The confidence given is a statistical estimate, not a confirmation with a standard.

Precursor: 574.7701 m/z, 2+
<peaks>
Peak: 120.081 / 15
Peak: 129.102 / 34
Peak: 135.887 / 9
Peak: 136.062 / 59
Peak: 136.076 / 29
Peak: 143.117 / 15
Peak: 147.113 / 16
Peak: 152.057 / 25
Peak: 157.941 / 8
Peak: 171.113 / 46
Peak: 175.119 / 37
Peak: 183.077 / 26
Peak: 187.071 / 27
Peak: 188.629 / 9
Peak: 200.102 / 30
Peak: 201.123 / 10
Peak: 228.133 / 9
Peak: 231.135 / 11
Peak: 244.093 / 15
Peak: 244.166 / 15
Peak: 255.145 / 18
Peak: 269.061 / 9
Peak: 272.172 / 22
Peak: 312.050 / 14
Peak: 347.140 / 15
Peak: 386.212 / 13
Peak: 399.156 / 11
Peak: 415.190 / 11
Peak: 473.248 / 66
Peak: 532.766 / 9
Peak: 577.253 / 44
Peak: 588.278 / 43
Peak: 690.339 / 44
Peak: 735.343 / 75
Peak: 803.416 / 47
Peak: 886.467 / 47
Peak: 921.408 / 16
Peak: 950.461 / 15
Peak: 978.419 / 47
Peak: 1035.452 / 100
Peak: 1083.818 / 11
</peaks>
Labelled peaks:
m/z 175.119: y1
m/z 272.172: y2
m/z 386.212: y3
m/z 473.248: y4
m/z 588.278: y5
m/z 735.343: y6
m/z 921.408: y8
m/z 978.419: y9
m/z 1035.452: y10
m/z 171.113: b2
m/z 228.133: b3
m/z 255.145: y2-NH3
m/z 143.117: a2
m/z 187.071: int(GE)
m/z 244.093: int(GGE)
m/z 120.081: F immonium
Match: LGGGEFDSNPR (near certain)
Formula: C48H73N15O18
Explained intensity: 50%
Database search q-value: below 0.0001
Taxon: Cupriavidus metallidurans
Order not fixed by the main ion series: G4-E5

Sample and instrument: Species: Cupriavidus metallidurans CH34. Enzymatic digestion was performed using trypsin. Data were collected with HCD fragmentation on Orbitrap Exploris 480.